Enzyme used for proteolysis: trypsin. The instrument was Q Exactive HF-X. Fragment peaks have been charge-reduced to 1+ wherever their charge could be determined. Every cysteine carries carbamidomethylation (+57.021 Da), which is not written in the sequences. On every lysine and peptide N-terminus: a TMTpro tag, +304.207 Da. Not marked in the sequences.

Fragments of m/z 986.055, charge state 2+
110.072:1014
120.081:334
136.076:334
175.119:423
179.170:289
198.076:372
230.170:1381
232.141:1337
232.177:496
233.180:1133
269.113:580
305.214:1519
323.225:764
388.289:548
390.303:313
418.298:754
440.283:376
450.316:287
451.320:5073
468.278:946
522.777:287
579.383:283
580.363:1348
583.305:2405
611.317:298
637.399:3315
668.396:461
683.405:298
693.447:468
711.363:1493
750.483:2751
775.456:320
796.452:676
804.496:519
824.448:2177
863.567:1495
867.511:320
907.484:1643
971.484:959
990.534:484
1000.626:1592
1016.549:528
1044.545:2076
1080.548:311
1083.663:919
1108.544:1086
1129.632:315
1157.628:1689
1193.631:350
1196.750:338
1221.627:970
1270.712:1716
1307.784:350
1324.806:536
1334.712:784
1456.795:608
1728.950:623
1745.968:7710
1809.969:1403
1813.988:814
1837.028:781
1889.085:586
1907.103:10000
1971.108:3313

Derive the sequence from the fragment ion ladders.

Precursor m/z = 986.055, charge = 2+, neutral mass = 1970.095 Da.

Reading the y ions from the C-terminus, with water plus a proton (19.018) as the start:
y1 451.320: +432.302 = K(+304.21)
y2 637.399: +186.079 = W
y3 750.483: +113.084 = L/I
y4 863.567: +113.084 = L/I
y5 1000.626: +137.059 = H
The whole peptide (MH+) lies 970.48 above the last y ion, matching residues not identified by this step

Reading the b ions from the N-terminus, with a proton (1.007) as the start:
b1 468.278: +467.271 = Y with the terminal +304.21
b2 583.305: +115.027 = D
b3 711.363: +128.058 = Q
b4 824.448: +113.085 = L/I
b5 971.484: +147.036 = M(+15.99)
b6 1108.544: +137.060 = H
b7 1221.627: +113.083 = L/I
b8 1334.712: +113.085 = L/I
Gap from the last b ion to MH+ - H2O: 618.38 = a gap that fits K(+304.21) + W (order open)

YDQLM[Oxidation]HLLWK, calculated mass 1970.094 Da, is the peptide that was matched. The masses do not tell L from I, so that choice is not read from the ladders.

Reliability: 99%
Annotation:
451.320,y1
637.399,y2
750.483,y3
863.567,y4
1000.626,y5
468.278,b1
583.305,b2
711.363,b3
824.448,b4
971.484,b5
1108.544,b6
1221.627,b7
611.317,b7++
1334.712,b8
1083.663,y6-CH4SO
1196.750,y7-CH4SO
1324.806,y8-CH4SO
907.484,b5-CH4SO
1044.545,b6-CH4SO
1157.628,b7-CH4SO
1270.712,b8-CH4SO
1456.795,b9-CH4SO
440.283,a1
796.452,a4
1080.548,a6
1193.631,a7
1971.108,p
110.072,imm. H
136.076,imm. Y
305.214,whole tag